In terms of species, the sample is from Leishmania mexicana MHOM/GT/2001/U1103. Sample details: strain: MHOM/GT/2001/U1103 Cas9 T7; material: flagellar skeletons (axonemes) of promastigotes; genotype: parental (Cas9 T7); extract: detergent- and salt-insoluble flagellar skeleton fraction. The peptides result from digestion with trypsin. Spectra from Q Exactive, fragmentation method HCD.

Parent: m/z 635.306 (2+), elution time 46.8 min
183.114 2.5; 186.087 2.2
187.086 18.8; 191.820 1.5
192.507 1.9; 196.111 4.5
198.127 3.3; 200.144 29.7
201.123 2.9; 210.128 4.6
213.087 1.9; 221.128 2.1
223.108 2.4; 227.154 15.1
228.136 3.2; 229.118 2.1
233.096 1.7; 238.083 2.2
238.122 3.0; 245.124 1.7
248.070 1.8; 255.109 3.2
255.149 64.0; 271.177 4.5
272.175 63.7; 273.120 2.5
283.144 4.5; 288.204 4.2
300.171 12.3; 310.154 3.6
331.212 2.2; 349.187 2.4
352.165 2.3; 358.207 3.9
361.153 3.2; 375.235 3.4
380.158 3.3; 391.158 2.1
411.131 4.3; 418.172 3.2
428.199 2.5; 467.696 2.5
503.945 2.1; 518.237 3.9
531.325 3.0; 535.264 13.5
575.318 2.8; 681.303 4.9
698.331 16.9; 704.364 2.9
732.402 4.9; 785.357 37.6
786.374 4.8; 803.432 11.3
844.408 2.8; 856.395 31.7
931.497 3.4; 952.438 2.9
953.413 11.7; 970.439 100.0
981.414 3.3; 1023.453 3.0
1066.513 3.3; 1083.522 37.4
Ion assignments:
y2 288.204
y3 375.235
y4 535.264
y5 698.331
y6 785.357
y7 856.395
y8 970.439
y9 1083.522
b2 300.171
y2-NH3 271.177
y3-NH3 358.207
y4-NH3 518.237
y5-NH3 681.303
y8-H2O 952.438
y8-NH3 953.413
a2 272.175
internal SL-H2O 183.114
internal NA 186.087
internal SL 201.123
internal LN 228.136
internal C(cam)S 248.070
internal NAS-H2O 255.109
internal NAS 273.120
internal C(cam)SL 361.153
internal SYC(cam) 411.131
Sequence: WLNASYC(cam)SLR, probability 99%
PTMs: carbamidomethylation on C7 | Elemental formula: C56H84N16O16S | Calculated monoisotopic mass: 1268.5972 Da | Bond coverage: 8 of 9 | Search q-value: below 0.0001 | Organism: Leishmania mexicana